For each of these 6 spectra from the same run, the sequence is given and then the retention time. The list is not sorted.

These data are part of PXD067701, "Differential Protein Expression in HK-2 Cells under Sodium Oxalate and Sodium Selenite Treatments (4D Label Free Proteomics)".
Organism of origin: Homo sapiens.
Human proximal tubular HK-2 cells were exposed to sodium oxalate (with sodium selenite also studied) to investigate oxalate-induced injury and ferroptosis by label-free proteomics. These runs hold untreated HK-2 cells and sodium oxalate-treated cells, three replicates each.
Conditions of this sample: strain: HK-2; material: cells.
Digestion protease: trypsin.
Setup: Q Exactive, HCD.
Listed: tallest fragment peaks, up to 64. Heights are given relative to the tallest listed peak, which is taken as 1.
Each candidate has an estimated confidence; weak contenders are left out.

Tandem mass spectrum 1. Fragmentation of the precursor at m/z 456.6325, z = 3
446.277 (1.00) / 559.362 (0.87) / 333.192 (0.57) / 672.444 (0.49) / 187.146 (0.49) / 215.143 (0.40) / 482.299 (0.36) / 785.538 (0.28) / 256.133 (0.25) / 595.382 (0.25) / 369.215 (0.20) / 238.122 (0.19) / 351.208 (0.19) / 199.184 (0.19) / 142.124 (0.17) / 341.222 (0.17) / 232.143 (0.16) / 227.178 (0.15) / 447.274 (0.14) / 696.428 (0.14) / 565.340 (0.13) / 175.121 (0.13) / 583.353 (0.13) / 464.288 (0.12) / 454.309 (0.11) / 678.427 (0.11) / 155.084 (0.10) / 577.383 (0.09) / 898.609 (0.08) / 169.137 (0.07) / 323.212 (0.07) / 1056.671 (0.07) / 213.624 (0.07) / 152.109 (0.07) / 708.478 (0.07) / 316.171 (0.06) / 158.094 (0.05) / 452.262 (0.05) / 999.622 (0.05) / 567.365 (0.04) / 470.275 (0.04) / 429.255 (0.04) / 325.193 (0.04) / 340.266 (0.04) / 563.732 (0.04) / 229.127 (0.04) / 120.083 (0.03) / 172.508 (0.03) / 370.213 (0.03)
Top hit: ITPGTILIILTGR
Conf.: confident, 99%
Labelled peaks: 155.084 -> int. PG, 158.094 -> y1-NH3+, 175.121 -> y1+, 187.146 -> a2+, 199.184 -> int. IL-CO, 215.143 -> b2+, 227.178 -> int. IL, 232.143 -> y2+, 238.122 -> int. TPG-H2O, 256.133 -> int. TPG, 316.171 -> y3-NH3+, 333.192 -> y3+, 341.222 -> a4+, 351.208 -> b4-H2O+, 369.215 -> b4+, 429.255 -> y4-NH3+, 446.277 -> y4+, 452.262 -> b5-H2O+, 470.275 -> b5+, 482.299 -> int. PGTIL, 559.362 -> y5+, 565.340 -> b6-H2O+, 577.383 -> y11++, 583.353 -> b6+, 672.444 -> y6+, 678.427 -> b7-H2O+, 696.428 -> b7+, 785.538 -> y7+, 898.609 -> y8+, 1056.671 -> y10+
Recorded at 141.3 min

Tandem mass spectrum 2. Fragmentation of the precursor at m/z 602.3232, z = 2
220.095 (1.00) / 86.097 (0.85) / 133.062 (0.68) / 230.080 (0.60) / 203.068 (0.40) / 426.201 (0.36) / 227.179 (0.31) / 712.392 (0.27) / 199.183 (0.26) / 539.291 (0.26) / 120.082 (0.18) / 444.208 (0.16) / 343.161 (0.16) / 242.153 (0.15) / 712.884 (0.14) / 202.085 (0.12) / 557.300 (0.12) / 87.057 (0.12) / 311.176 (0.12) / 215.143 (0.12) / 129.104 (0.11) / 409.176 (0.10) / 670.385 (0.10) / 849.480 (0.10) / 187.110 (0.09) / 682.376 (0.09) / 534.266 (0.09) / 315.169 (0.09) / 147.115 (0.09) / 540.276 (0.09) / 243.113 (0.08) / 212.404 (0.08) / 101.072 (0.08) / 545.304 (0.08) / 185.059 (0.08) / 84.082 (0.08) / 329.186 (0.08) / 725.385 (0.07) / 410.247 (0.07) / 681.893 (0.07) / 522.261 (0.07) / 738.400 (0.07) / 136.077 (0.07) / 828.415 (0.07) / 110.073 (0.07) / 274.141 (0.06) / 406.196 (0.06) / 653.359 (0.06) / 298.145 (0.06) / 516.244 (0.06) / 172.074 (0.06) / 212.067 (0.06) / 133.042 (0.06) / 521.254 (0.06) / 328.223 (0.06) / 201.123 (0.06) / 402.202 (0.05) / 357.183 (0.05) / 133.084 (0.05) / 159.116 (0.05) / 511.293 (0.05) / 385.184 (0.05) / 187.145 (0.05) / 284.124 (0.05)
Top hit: DNITLLQSVSN
Conf.: confident, 99%
Labelled peaks: 86.097 -> imm L/I, 87.057 -> imm N, 101.072 -> imm Q, 133.062 -> y1+, 159.116 -> int. SV-CO, 187.110 -> int. SV, 187.145 -> int. IT-CO, 199.183 -> int. LL-CO, 202.085 -> a2+, 203.068 -> y2-NH3+, 212.067 -> b2-H2O+, 215.143 -> int. IT, 220.095 -> y2+, 227.179 -> int. LL, 230.080 -> b2+, 242.153 -> int. LQ, 274.141 -> int. SVS, 311.176 -> int. NIT-H2O, 315.169 -> a3+, 329.186 -> int. NIT, 343.161 -> b3+, 402.202 -> int. QSVS, 406.196 -> y4+, 426.201 -> b4-H2O+, 516.244 -> y5-H2O+, 539.291 -> b5-H2O+, 540.276 -> b5-NH3+, 557.300 -> b5+, 653.359 -> b6-NH3+, 670.385 -> b6+
Recorded at 68.9 min

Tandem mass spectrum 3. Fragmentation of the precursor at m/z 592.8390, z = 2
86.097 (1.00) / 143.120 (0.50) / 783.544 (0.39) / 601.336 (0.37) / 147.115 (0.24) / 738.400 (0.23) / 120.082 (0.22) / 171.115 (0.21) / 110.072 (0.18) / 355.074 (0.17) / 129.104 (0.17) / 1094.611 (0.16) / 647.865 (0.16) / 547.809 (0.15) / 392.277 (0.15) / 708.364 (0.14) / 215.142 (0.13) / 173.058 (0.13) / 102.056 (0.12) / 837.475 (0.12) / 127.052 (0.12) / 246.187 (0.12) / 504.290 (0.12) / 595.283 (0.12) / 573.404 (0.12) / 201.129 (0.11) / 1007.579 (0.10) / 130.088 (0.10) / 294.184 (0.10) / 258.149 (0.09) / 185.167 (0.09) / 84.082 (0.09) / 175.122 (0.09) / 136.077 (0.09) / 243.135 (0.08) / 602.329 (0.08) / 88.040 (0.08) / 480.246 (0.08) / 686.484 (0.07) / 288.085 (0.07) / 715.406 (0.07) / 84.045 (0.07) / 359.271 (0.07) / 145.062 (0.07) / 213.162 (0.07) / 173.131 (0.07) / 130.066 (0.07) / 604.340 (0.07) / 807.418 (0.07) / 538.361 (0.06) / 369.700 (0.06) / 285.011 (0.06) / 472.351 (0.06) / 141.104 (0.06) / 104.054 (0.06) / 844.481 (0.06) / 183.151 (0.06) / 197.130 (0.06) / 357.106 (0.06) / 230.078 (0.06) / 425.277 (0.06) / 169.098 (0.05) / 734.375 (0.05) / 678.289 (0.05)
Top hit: GDDNPLTLIVK
Conf.: confident, 99%
Labelled peaks: 84.082 -> imm K-NH3, 86.097 -> imm L/I, 88.040 -> imm D, 129.104 -> y1-H2O+, 130.088 -> y1-NH3+, 145.062 -> a2+, 147.115 -> y1+, 173.058 -> b2+, 246.187 -> y2+, 288.085 -> b3+, 359.271 -> y3+, 392.277 -> y7++, 425.277 -> int. PLTL, 472.351 -> y4+, 573.404 -> y5+, 686.484 -> y6+, 783.544 -> y7+
Recorded at 86.0 min

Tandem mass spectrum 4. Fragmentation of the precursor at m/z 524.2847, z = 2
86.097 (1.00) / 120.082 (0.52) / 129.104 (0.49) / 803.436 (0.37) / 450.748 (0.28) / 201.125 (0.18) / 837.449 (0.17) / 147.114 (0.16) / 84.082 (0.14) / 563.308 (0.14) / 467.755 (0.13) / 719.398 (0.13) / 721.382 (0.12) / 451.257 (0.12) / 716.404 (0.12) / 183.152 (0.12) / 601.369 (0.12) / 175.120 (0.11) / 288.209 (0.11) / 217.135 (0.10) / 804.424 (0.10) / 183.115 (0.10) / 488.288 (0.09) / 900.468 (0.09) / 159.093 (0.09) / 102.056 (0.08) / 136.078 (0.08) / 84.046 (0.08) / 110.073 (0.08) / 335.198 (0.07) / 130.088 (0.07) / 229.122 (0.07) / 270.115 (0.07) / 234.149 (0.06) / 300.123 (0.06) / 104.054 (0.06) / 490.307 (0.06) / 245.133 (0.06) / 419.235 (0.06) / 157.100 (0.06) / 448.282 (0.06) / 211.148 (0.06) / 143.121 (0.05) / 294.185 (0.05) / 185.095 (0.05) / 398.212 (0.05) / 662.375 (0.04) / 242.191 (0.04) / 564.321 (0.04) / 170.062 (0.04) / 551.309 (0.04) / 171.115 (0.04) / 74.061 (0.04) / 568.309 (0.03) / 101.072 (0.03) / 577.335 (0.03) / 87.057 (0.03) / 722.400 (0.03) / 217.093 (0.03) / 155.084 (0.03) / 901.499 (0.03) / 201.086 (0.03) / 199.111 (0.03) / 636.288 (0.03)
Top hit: FPSDLAELR
Conf.: confident, 99%
Labelled peaks: 84.046 -> imm E-H2O, 86.097 -> imm L/I, 102.056 -> imm E, 120.082 -> imm F, 157.100 -> int. PS-CO, 175.120 -> y1+, 185.095 -> int. PS, 201.125 -> int. DL-CO, 217.135 -> a2+, 229.122 -> int. DL, 245.133 -> b2+, 288.209 -> y2+, 300.123 -> int. PSD, 450.748 -> y8++, 488.288 -> y4+, 601.369 -> y5+, 716.404 -> y6+, 803.436 -> y7+
Recorded at 48.3 min

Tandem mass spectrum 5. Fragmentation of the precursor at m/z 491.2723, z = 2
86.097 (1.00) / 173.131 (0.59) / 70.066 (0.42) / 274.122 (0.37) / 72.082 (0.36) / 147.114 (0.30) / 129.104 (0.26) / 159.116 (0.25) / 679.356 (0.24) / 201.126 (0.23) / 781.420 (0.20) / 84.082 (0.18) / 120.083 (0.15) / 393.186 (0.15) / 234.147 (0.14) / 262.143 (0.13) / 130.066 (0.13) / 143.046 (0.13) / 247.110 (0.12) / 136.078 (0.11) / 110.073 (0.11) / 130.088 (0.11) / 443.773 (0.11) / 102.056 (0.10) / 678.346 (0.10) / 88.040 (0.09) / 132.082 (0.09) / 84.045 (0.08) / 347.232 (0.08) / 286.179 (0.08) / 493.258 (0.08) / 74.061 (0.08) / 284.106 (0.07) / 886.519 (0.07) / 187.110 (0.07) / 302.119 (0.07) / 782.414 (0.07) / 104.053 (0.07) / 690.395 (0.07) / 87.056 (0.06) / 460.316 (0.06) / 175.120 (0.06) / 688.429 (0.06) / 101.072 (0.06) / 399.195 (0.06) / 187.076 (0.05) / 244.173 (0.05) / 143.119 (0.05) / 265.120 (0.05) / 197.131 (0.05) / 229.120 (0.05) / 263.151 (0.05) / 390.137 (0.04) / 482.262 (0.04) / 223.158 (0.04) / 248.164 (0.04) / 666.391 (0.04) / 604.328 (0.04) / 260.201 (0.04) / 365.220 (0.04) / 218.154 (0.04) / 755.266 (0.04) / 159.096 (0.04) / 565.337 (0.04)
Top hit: SLDTSLFAK
Conf.: confident, 99%
Labelled peaks: 74.061 -> imm T, 84.082 -> imm K-NH3, 86.097 -> imm L/I, 88.040 -> imm D, 120.083 -> imm F, 129.104 -> y1-H2O+, 130.088 -> y1-NH3+, 147.114 -> y1+, 173.131 -> a2+, 201.126 -> b2+, 218.154 -> y2+, 365.220 -> y3+, 399.195 -> b4-H2O+, 482.262 -> precursor-H2O++, 565.337 -> y5+, 666.391 -> y6+, 781.420 -> y7+
Recorded at 41.7 min

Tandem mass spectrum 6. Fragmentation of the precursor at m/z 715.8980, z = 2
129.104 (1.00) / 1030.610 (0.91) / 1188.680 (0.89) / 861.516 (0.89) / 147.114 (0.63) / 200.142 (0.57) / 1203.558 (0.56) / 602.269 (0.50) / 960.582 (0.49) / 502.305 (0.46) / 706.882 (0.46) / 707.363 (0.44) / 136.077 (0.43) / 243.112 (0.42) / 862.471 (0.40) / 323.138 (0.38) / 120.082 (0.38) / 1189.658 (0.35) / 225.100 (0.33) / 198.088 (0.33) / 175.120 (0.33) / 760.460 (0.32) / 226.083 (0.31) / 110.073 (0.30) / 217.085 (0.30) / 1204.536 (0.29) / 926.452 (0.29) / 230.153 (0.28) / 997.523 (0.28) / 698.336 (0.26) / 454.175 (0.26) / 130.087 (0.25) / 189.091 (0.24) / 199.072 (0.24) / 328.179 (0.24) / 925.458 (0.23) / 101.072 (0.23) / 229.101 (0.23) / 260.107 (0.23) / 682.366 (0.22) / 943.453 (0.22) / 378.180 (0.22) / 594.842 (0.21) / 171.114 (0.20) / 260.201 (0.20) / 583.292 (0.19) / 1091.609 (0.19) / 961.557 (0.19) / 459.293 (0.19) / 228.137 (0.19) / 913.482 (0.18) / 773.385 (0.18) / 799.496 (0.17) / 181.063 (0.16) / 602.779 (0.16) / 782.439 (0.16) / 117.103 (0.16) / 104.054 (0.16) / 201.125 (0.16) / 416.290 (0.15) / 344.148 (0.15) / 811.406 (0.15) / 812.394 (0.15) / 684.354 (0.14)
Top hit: QNPMVTGTSVLGVK
Conf.: confident, 99%
Labelled peaks: 101.072 -> a1+, 104.054 -> imm M, 129.104 -> y1-H2O+, 130.087 -> y1-NH3+, 147.114 -> y1+, 225.100 -> b2-H2O+, 226.083 -> b2-NH3+, 243.112 -> b2+, 323.138 -> b3-NH3+, 416.290 -> y4+, 454.175 -> b4-NH3+, 594.842 -> y12++, 706.882 -> precursor-H2O++, 760.460 -> y8+, 861.516 -> y9+, 960.582 -> y10+, 1091.609 -> y11+, 1188.680 -> y12+
Recorded at 47.9 min